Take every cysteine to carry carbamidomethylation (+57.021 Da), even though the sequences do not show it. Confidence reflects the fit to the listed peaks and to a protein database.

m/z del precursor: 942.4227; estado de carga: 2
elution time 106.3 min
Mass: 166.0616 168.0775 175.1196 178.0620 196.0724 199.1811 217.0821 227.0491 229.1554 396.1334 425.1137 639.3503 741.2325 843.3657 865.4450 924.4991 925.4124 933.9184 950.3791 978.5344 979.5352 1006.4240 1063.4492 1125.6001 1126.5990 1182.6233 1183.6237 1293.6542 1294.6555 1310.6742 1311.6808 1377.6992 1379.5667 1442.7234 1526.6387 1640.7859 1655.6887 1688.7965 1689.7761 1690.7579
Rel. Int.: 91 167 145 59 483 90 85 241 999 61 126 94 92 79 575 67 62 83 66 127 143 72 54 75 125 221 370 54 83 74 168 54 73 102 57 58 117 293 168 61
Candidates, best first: {"TDVNFEHYGW[Oxidation]NFEPL": "40%"}
Observed mass: 1882.831 Da
Fragment assignments:
217.0821  b2+
229.1554  y2+
843.3657  b7+
1006.4240  b8+
1063.4492  b9+
1379.5667  b11+
1526.6387  b12+
1655.6887  b13+

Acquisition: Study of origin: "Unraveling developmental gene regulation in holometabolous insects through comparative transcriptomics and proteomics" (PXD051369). Source species: Bombyx mori. The sample: material: whole animal; time: pupa, day 3 post-pupation; stage: pupa. The protein sample was treated with trypsin for digestion. Instrument = Orbitrap Exploris 480; fragmentation = HCD.